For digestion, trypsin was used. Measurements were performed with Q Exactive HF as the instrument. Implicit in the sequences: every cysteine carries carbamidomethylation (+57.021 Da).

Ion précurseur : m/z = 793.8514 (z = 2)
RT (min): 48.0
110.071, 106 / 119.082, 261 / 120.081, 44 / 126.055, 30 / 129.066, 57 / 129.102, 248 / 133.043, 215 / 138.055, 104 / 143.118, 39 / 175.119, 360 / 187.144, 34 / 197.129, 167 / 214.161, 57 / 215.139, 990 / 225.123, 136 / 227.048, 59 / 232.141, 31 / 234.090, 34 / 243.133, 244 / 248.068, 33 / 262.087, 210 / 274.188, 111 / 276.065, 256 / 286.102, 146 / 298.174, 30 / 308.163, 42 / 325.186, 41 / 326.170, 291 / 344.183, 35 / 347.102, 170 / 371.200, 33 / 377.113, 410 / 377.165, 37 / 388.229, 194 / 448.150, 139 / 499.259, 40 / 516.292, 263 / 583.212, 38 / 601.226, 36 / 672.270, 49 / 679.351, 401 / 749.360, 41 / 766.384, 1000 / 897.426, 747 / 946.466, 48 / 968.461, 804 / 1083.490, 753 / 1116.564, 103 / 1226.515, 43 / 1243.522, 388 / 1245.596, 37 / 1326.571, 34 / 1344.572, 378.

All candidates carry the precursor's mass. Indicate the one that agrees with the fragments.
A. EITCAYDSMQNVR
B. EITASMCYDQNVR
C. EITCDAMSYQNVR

Answer: C (EITCDAMSYQNVR).

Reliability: firm
Peak identities:
175.12 → y1
274.19 → y2
388.23 → y3
516.29 → y4
679.35 → y5
766.38 → y6
897.43 → y7
968.46 → y8
1083.49 → y9
1243.52 → y10
1344.57 → y11
243.13 → b2
344.18 → b3
371.20 → y3-NH3
499.26 → y4-NH3
749.36 → y6-NH3
225.12 → b2-H2O
326.17 → b3-H2O
601.23 → b5-H2O
672.27 → b6-H2O
215.14 → a2
234.09 → internal-TC-CO
248.07 → internal-CD-CO
262.09 → internal-TC
276.07 → internal-CD
347.10 → internal-CDA
377.11 → internal-TCD
448.15 → internal-TCDA
133.04 → C(cam) immonium